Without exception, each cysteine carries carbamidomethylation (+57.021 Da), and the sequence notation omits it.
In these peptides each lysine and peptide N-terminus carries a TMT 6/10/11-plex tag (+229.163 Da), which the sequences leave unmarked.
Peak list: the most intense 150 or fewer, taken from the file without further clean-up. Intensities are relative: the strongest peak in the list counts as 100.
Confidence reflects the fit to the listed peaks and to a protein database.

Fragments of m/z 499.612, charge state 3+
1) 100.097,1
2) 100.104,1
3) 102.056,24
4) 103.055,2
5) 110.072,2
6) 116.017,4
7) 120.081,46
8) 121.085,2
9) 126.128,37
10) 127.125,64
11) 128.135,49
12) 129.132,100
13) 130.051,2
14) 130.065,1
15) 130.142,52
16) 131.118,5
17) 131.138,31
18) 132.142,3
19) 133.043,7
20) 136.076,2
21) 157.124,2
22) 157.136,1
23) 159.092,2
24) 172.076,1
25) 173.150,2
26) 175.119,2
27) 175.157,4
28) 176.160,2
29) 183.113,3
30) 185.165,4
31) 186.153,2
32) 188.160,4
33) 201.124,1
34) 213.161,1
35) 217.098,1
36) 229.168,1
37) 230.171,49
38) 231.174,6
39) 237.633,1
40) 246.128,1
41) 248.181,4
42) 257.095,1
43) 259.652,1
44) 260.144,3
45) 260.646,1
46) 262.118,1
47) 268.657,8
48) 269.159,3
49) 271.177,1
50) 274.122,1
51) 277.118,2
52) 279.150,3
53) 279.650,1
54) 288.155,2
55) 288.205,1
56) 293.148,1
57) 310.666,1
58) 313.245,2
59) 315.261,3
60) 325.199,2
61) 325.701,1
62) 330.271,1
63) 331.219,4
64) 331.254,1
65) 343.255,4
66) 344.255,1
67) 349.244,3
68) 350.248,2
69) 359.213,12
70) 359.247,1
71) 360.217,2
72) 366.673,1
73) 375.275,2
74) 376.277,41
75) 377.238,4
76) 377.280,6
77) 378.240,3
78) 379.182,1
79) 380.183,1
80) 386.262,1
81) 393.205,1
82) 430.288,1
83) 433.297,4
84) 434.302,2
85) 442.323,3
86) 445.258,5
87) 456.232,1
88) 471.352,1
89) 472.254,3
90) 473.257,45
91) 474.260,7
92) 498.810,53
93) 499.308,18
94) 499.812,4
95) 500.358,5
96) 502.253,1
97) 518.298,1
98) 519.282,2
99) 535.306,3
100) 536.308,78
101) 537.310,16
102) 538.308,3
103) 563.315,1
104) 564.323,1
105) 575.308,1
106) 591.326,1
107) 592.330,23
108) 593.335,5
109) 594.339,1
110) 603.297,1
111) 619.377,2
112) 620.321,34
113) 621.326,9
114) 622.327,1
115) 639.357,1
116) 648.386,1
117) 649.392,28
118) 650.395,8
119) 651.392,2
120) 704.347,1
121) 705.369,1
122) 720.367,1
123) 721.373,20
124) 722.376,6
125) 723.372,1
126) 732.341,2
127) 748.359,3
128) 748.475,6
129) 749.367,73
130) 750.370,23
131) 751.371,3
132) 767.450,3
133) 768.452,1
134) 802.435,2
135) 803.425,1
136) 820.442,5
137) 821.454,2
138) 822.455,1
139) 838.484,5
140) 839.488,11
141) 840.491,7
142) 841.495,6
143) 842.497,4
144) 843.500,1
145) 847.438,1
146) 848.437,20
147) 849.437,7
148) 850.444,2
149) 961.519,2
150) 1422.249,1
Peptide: ENFEVLCK
Confidence: 99%
Theoretical neutral mass: 1495.8110 Da; Explained intensity: 79%; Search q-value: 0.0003; Measured neutral mass: 1495.814 Da
Marked peaks:
* 102.056 = Imm-E
* 120.081 = Imm-F
* 121.085 = Imm-F isotope
* 126.128 = reporter ion
* 127.125 = reporter ion
* 128.135 = reporter ion
* 129.132 = reporter ion
* 130.142 = reporter ion
* 131.138 = reporter ion
* 132.142 = reporter ion isotope
* 133.043 = Imm-C(cam)
* 185.165 = int. VL-CO
* 213.161 = int. VL
* 230.171 = intact tag
* 231.174 = intact tag isotope
* 246.128 = int. LC-CO
* 260.144 = y2-NH3++
* 260.646 = y2-NH3++ isotope
* 262.118 = int. NF
* 268.657 = y2++
* 269.159 = y2++ isotope
* 274.122 = int. LC
* 277.118 = int. FE
* 325.199 = y3++
* 325.701 = y3++ isotope
* 331.219 = a1
* 359.213 = b1
* 359.247 = y1-NH3
* 360.217 = b1 isotope
* 376.277 = y1
* 377.280 = y1 isotope
* 445.258 = a2
* 456.232 = b2-NH3
* 473.257 = b2
* 474.260 = b2 isotope
* 518.298 = y2-H2O
* 519.282 = y2-NH3
* 536.308 = y2
* 537.310 = y2 isotope
* 592.330 = a3
* 593.335 = a3 isotope
* 594.339 = a3 2nd isotope
* 603.297 = b3-NH3
* 620.321 = b3
* 621.326 = b3 isotope
* 622.327 = b3 2nd isotope
* 649.392 = y3
* 650.395 = y3 isotope
* 721.373 = a4
* 722.376 = a4 isotope
* 732.341 = b4-NH3
* 749.367 = b4
* 750.370 = b4 isotope
* 751.371 = b4 2nd isotope
* 820.442 = a5
* 848.437 = b5
* 849.437 = b5 isotope
* 850.444 = b5 2nd isotope
* 961.519 = b6

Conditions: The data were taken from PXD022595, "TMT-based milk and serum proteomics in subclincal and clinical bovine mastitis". The sample was obtained from Bos taurus. Conditions of this sample: material: serum. The digesting enzyme was trypsin. Data were collected on Q Exactive.